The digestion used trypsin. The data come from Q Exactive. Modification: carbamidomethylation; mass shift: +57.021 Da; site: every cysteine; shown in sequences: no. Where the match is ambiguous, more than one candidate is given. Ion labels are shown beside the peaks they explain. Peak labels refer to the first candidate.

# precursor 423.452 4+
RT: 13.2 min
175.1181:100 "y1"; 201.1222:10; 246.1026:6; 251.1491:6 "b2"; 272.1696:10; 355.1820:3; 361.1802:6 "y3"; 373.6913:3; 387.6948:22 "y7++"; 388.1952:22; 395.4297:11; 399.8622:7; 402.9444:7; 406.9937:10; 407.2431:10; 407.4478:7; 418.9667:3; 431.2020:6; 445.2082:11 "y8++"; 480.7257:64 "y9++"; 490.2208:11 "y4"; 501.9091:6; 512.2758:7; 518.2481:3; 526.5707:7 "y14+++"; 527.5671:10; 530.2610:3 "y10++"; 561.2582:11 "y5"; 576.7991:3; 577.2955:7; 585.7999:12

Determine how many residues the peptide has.
The peptide is 15 residues long.

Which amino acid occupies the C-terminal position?
Arginine, R.

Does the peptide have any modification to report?
Yes, this peptide has deamidation on N8.

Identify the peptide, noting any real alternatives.
LHDEHVAN(deam)GRAEGER (confidence 99%)

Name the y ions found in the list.
y1, y3, y4, y5, y7, y8, y9, y10 and y14.

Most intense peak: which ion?
For m/z 175.1181, the assignment is y1: the last residue (R), charge 1+.

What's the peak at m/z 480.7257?
The peak at m/z 480.7257 is the ion y9++, which here means the last 9 residues (ANGRAEGER), charge 2+.